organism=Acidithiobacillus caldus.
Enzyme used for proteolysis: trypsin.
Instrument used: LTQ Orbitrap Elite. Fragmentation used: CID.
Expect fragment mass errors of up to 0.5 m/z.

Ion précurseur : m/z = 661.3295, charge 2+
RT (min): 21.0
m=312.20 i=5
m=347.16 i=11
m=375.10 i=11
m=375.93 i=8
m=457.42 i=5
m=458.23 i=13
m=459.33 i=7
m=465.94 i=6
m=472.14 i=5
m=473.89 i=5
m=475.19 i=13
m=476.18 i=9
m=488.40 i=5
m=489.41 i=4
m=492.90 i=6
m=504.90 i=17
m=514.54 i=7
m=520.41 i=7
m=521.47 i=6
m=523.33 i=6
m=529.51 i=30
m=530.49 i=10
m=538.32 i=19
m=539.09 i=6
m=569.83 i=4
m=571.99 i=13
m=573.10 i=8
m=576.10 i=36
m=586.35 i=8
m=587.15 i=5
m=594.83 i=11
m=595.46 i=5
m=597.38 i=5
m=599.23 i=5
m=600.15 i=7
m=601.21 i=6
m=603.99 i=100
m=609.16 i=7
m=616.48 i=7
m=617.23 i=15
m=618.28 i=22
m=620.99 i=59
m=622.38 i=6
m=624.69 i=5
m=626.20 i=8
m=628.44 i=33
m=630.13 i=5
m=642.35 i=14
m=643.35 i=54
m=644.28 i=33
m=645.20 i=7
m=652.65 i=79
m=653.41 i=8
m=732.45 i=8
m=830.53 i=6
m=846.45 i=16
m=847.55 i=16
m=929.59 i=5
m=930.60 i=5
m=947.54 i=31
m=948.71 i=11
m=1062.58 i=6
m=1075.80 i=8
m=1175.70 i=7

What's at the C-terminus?
Lysine [K].

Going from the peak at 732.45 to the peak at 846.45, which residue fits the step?
They sit 114.00 apart, and that matches asparagine (N) (residue mass 114.04).

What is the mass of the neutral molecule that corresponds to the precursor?
The calculation (m/z − 1.00728) × 2 returns 1320.644 Da.

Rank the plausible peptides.
DMQTNKEQSIK, probability 99%

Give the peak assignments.
475.19 y4+, 732.45 y6+, 846.45 y7+, 947.54 y8+, 538.32 y9++, 603.99 y10++, 375.10 b3+, 476.18 b4+, 586.35 y5-H2O+, 594.83 y10-H2O++, 347.16 y3+ or a3+, 458.23 y4-NH3+ or b4-H2O+, 652.65 prec-H2O++, 948.71 y8+ 13C

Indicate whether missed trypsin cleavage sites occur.
1 altogether: after K6.

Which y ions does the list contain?
y4, y6, y7, y8, y9 and y10.

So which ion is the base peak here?
The ion y10++ gives the peak at m/z 603.99; it corresponds to the last 10 residues (MQTNKEQSIK), charge 2+.

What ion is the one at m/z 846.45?
The peak at m/z 846.45 is y7+: the last 7 residues (NKEQSIK), charge 1+.